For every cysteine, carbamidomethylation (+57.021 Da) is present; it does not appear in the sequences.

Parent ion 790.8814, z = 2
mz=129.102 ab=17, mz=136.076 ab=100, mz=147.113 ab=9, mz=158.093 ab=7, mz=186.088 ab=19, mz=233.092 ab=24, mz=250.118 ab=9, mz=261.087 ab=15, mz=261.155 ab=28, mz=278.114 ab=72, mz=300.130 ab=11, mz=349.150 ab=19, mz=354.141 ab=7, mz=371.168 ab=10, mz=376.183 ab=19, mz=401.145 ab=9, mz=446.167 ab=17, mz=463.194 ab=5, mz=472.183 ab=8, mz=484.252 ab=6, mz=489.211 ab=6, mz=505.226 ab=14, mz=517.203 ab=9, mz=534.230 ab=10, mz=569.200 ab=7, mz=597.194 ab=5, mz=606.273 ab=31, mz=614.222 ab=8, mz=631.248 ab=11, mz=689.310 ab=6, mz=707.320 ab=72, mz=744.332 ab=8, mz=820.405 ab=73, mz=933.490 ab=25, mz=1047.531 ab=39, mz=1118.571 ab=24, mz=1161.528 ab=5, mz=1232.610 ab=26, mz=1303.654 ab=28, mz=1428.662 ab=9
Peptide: YNANANIITTEDNK
ID confidence: high
Calculated mass: 1579.7478 Da; Precursor error: +0.3 ppm; Explained intensity: 89%; From protein: Filamin-A-interacting protein 1 (Filip1, Q9CS72); Location: 1053-1066; Precursor neutral mass: 1579.748 Da; Residues whose order the peaks leave open: Y1-N2
Peaks accounted for:
y1-H2O 129.102
imm Y 136.076
y1 147.113
internal-NA-CO 158.093
internal-NA 186.088
a2 250.118
b2-NH3 261.087
y2 261.155
b2 278.114
internal-NAN 300.130
b3 349.150
internal-NANA 371.168
y3 376.183
b4-NH3 446.167
b4 463.194
y4 505.226
b5-NH3 517.203
b5 534.230
y5 606.273
b6-NH3 631.248
y6-H2O 689.310
y6 707.320
b7-NH3 744.332
y7 820.405
y8 933.490
y9 1047.531
y10 1118.571
y11 1232.610
y12 1303.654

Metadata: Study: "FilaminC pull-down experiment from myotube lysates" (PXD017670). The study covers Homo sapiens and Mus musculus. Experimental condition: strain: C2 myotubes; material: myotube lysate pull-down eluate (gel band). Protein digestion was performed with trypsin. Data acquired on Q Exactive. Peaks come from MaxQuant's processed lists, in which most multiply charged fragments are given as 1+.